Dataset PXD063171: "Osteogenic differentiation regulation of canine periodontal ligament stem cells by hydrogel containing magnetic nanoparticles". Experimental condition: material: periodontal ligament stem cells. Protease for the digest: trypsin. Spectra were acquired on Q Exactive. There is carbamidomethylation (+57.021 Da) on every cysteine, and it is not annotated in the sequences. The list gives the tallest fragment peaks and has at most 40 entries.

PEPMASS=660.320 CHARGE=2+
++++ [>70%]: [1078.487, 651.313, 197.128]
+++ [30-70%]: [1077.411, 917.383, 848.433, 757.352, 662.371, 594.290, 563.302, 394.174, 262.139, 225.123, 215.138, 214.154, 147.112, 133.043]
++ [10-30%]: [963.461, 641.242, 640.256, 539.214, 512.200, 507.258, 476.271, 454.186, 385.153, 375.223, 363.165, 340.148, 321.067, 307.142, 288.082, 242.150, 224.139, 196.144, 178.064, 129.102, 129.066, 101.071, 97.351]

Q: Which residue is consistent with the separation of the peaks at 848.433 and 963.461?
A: Gap: 115.028 | Match: aspartate (D) | Residue mass: 115.027

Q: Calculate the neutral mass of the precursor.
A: Result 1318.625 Da; calc: (m/z − 1.00728) × 2.

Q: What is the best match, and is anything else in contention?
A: QLDDGEVSTIDK (confidence 0.99)

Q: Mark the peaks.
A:
101.071	a1
129.102	y1-18
147.112	y1
197.128	int(TI-18)
214.154	a2
215.138	int(TI)
224.139	b2-18
225.123	b2-17
242.150	b2
262.139	y2
288.082	int(DDG)
340.148	b3-17
375.223	y3
476.271	y4
512.200	b5-17
563.302	y5
640.256	b6-18
641.242	b6-17
651.313	precursor-18^2
662.371	y6
848.433	y8
963.461	y9
1078.487	y10

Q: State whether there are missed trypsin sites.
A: Count: 0.

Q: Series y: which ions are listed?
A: y1, y2, y3, y4, y5, y6, y8, y9 and y10.